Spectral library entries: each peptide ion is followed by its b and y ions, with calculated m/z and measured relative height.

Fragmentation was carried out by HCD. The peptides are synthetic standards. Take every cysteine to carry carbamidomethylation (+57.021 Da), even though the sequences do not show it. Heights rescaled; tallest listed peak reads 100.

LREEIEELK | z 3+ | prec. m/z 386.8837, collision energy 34
147.1128 54 y1
200.1212 1 b3^2
260.1969 38 y2
264.6425 3 b4^2
270.1924 22 b2
389.2395 7 y3
399.2350 33 b3
518.2820 24 y4
523.2798 1 y8^2
528.2776 100 b4
631.3661 3 y5
641.3617 9 b5
770.4043 2 b6
899.4469 1 b7

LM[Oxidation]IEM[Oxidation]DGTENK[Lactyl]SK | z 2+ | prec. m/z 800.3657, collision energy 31
147.1128 10 y1
234.1448 24 y2
261.1267 100 b2
374.2108 12 b3
434.2609 9 y3
503.2534 11 b4
548.3038 20 y4
549.2426 4 y9^2
650.2888 3 b5
670.3059 13 y11^2
677.3464 8 y5
765.3157 5 b6
778.3941 8 y6
835.4156 26 y7
923.3849 1 b8
950.4425 26 y8
1097.4779 27 y9
1226.5205 34 y10
1339.6046 45 y11
1366.5865 2 b11
1486.6400 1 y12

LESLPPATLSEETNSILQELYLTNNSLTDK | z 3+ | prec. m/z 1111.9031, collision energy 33
147.1128 32 y1
243.1339 58 b2
262.1397 15 y2
330.1660 75 b3
363.1874 37 y3
443.2500 27 b4
476.2715 21 y4
563.3035 27 y5
677.3464 32 y6
708.3926 17 b7
791.3893 44 y7
809.4404 15 b8
892.4371 100 y8
922.5244 9 b9
1005.5211 79 y9
1168.5845 90 y10
1281.6685 48 y11
1410.7111 28 y12
1446.2296 12 y26^2
1482.7322 7 b14
1538.7697 16 y13
1610.8090 10 y29^2
1651.8538 16 y14

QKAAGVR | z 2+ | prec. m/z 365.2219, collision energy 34
175.1190 100 y1
200.1212 1 b4^2
257.1608 3 b2
274.1874 2 y2
399.2350 38 b4
555.3250 11 b6

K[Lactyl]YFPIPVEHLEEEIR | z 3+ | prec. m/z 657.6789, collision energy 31
175.1190 14 y1
256.1312 11 b3^2
288.2030 13 y2
304.6576 1 b4^2
361.1996 1 b5^2
364.1867 31 b2
394.7111 6 y6^2
417.2456 2 y3
463.2405 12 y7^2
511.2551 35 b3
523.7815 2 b8^2
527.7618 1 y8^2
546.2882 5 y4
577.2960 7 y9^2
592.3110 12 b9^2
608.3079 8 b4
625.8224 100 y10^2
675.3308 22 y5
682.3644 7 y11^2
730.8908 4 y12^2
788.4149 8 y6
804.4250 15 y13^2
818.4447 1 b6
925.4738 10 y7
1046.5557 1 b8
1054.5164 10 y8
1153.5848 3 y9
1250.6376 42 y10
1460.7744 2 y12